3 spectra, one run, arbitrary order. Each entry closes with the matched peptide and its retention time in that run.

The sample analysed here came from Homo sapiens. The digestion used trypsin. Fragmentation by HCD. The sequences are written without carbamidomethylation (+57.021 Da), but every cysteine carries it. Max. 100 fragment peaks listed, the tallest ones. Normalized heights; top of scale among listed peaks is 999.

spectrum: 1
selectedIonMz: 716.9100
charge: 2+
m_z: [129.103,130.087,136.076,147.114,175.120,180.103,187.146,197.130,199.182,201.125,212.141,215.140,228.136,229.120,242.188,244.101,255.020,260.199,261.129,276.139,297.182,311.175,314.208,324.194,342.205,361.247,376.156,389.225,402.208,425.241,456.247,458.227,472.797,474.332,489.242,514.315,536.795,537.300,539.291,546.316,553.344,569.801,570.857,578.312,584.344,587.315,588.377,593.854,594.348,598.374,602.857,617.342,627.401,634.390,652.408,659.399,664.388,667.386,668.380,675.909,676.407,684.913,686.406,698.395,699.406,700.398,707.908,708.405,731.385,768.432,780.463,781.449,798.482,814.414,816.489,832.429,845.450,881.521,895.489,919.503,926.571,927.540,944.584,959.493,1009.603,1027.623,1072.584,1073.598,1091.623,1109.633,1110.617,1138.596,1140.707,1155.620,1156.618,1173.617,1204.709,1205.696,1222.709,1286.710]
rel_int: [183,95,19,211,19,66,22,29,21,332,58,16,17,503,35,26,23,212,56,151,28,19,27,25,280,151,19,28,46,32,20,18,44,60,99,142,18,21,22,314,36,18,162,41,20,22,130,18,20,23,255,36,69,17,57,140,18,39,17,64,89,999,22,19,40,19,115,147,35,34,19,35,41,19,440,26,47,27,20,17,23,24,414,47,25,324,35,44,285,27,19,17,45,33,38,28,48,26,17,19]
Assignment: DLIM[+15.9949]KVENLTLK
How sure: confident
Alternatives: none in contention
Peak labels: y1+ = 147.114 | y2+ = 260.199 | y3+ = 361.247 | y4+ = 474.332 | y5+ = 588.377 | y7+ = 816.489 | y8+ = 944.584 | y8++ = 472.797 | y9+ = 1091.623 | y9++ = 546.316 | y10+ = 1204.709 | y10++ = 602.857 | y11++ = 659.399 | b2+ = 229.120 | b3+ = 342.205 | b4+ = 489.242 | b5+ = 617.342 | b7+ = 845.450 | b8+ = 959.493 | b9+ = 1072.584 | b9++ = 536.795 | b10+ = 1173.617 | b10++ = 587.315 | b11+ = 1286.710 | y1-H2O+ = 129.103 | y1-NH3+ = 130.087 | y2-H2O+ = 242.188 | y6-H2O+ = 699.406 | y6-NH3+ = 700.398 | y7-H2O+ = 798.482 | y8-H2O+ = 926.571 | y9-CH4SO+ = 1027.623 | y9-CH4SO++ = 514.315 | y10-CH4SO+ = 1140.707 | y10-CH4SO++ = 570.857 | y10-H2O++ = 593.854 | y10-NH3++ = 594.348 | y11-CH4SO++ = 627.401 | b3-H2O+ = 324.194 | b4-CH4SO+ = 425.241 | b6-CH4SO+ = 652.408 | b6-H2O+ = 698.395 | b7-CH4SO+ = 781.449 | b10-CH4SO+ = 1109.633 | b10-H2O+ = 1155.620 | b10-H2O++ = 578.312 | b11-CH4SO+ = 1222.709 | a2+ = 201.125 | a3+ = 314.208 | prec-CH4SO++ = 684.913 | prec-H2O++ = 707.908 | prec-NH3++ = 708.405 | internal-LT-CO = 187.146 | internal-LT-H2O = 197.130 | internal-LT = 215.140 | internal-NL = 228.136 | internal-IM[+15.9949] = 261.129 | internal-M[+15.9949]K = 276.139 | internal-IM[+15.9949]K = 389.225 | internal-VENL = 456.247 | internal-ENLT = 458.227 | b9++ isotope = 537.300 | b10-H2O+ isotope = 1156.618
RT: 55.3 min

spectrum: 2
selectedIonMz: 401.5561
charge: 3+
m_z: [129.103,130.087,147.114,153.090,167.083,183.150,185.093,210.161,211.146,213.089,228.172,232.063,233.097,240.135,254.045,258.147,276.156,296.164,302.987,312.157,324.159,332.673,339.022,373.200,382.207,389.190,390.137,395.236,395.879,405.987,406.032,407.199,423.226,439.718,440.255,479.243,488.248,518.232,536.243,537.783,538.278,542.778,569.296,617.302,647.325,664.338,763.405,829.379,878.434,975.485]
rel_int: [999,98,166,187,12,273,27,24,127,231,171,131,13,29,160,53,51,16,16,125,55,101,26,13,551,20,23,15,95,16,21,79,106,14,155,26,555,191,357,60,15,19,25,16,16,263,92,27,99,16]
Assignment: KVPDVKEMEK
How sure: confident
Alternatives: none in contention
Peak labels: y1+ = 147.114 | y2+ = 276.156 | y3+ = 407.199 | y4+ = 536.243 | y5+ = 664.338 | y5++ = 332.673 | y6+ = 763.405 | y6++ = 382.207 | y7+ = 878.434 | y7++ = 439.718 | y8+ = 975.485 | y8++ = 488.248 | y9++ = 537.783 | b2+ = 228.172 | b4+ = 440.255 | y1-H2O+ = 129.103 | y1-NH3+ = 130.087 | y2-H2O+ = 258.147 | y3-H2O+ = 389.190 | y4-H2O+ = 518.232 | y5-NH3++ = 324.159 | y6-H2O++ = 373.200 | y8-H2O++ = 479.243 | b2-H2O+ = 210.161 | b2-NH3+ = 211.146 | b4-NH3+ = 423.226 | prec-NH3+++ = 395.879 | internal-PD-CO = 185.093 | internal-PD = 213.089 | internal-VPD = 312.157 | internal-EME = 390.137 | internal-PDVKE = 569.296
RT: 27.2 min

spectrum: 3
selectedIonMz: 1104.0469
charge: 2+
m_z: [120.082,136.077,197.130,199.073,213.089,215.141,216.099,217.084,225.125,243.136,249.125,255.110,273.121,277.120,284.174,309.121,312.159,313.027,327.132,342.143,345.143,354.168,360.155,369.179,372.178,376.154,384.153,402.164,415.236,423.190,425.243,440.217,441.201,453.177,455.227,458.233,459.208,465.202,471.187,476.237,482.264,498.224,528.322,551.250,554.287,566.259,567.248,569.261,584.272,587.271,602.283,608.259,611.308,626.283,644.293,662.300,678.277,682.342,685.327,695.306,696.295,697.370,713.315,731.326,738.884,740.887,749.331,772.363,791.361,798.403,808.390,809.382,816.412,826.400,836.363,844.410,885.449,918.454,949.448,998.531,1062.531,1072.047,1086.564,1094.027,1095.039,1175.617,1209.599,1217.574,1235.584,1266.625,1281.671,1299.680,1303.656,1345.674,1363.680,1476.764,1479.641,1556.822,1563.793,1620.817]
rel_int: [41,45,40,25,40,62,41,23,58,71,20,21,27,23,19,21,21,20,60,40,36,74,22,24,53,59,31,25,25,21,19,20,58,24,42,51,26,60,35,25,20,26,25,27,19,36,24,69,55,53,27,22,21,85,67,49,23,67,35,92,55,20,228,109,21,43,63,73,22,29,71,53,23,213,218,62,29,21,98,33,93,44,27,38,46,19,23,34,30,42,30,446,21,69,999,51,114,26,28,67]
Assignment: EIESQGSIPGFLISSGM[+15.9949]SSHK
How sure: confident
Alternatives: none in contention
Peak labels: y2+ = 284.174 | y6+ = 662.300 | y7+ = 749.331 | y8+ = 836.363 | y9+ = 949.448 | y10+ = 1062.531 | y11+ = 1209.599 | y12+ = 1266.625 | y13+ = 1363.680 | y13++ = 682.342 | y14+ = 1476.764 | y14++ = 738.884 | y15+ = 1563.793 | y16+ = 1620.817 | y18++ = 918.454 | b2+ = 243.136 | b3+ = 372.178 | b4+ = 459.208 | b5+ = 587.271 | b6+ = 644.293 | b7+ = 731.326 | b8+ = 844.410 | y7-CH4SO+ = 685.327 | y8-CH4SO+ = 772.363 | y9-CH4SO+ = 885.449 | y10-CH4SO+ = 998.531 | y13-CH4SO+ = 1299.680 | y13-H2O+ = 1345.674 | y16-CH4SO+ = 1556.822 | b2-H2O+ = 225.125 | b3-H2O+ = 354.168 | b4-H2O+ = 441.201 | b5-H2O+ = 569.261 | b6-H2O+ = 626.283 | b7-H2O+ = 713.315 | b8-H2O+ = 826.400 | a2+ = 215.141 | a8+ = 816.412 | prec-CH4SO++ = 1072.047 | prec-H2O++ = 1095.039 | internal-ES-H2O = 199.073 | internal-SQ = 216.099 | internal-ES = 217.084 | internal-SQG-H2O = 255.110 | internal-SQG = 273.121 | internal-ESQ-H2O = 327.132 | internal-ESQ = 345.143 | internal-SQGS = 360.155 | internal-ESQG = 402.164 | internal-IPGF = 415.236 | internal-PGFLI = 528.322 | imm. F = 120.082
RT: 49.8 min